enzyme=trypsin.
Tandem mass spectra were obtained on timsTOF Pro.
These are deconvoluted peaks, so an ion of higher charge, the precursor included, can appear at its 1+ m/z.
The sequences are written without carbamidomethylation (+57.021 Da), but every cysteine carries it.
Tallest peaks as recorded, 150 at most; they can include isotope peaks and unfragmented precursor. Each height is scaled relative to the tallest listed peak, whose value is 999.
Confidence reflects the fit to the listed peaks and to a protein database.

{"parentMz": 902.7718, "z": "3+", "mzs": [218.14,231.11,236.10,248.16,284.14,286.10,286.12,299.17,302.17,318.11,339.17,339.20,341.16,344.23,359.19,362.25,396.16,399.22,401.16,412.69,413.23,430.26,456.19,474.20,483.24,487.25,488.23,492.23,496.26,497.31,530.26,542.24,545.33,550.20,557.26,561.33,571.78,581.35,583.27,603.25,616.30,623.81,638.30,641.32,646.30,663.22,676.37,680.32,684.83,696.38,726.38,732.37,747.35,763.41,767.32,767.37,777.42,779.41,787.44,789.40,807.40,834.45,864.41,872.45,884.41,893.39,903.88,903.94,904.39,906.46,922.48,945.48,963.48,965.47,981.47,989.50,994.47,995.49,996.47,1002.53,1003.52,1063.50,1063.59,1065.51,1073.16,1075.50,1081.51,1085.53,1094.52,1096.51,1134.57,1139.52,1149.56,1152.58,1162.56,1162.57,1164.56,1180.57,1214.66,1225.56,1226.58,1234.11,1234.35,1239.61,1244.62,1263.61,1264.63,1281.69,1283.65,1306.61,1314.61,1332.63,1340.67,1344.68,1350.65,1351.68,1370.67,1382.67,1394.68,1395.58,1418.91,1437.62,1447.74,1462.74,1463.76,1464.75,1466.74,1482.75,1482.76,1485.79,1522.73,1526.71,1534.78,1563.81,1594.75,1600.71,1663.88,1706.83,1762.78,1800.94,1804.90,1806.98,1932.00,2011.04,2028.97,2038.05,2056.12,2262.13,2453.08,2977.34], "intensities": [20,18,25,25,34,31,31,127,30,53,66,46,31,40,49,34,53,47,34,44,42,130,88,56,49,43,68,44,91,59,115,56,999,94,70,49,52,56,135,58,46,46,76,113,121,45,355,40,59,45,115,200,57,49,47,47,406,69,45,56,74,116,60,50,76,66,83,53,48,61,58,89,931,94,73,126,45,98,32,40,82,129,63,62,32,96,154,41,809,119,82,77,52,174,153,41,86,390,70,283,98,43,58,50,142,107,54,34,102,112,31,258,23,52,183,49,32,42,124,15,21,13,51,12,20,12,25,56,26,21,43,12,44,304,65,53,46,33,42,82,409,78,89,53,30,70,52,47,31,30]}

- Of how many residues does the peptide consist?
  25 residues in total.

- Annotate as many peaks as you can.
  545.33,y5
963.48,y9
1094.52,y10
777.42,y7
1180.57,b11
676.37,y6
1225.56,y11
732.37,b14-H2O²⁺
1350.65,b13-H2O
1152.58,a11
1081.51,b10
1162.56,b11-H2O
430.26,y4-H2O
1063.50,b10-H2O
299.17,b3
1096.51,y20-H2O²⁺
834.45,b8
641.32,b12²⁺
1263.61,b12-H2O
1226.58,y11+i
945.48,y9-H2O
1594.75,b15-H2O
906.46,y8
684.83,b13²⁺
497.31,b5
1264.63,b12-H2O+i
763.41,b7
399.22,int(PSIT)
994.47,b9
248.16,y2
1463.76,b14-H2O
1526.71,y14

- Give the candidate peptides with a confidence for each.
  GLQVVEHACSVTSLMMGETMPSITK
Estimated probability: 99%
Lower-ranked matches: n/a

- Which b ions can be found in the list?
  b3, b5, b7, b8, b9, b10, b11, b12 and b13.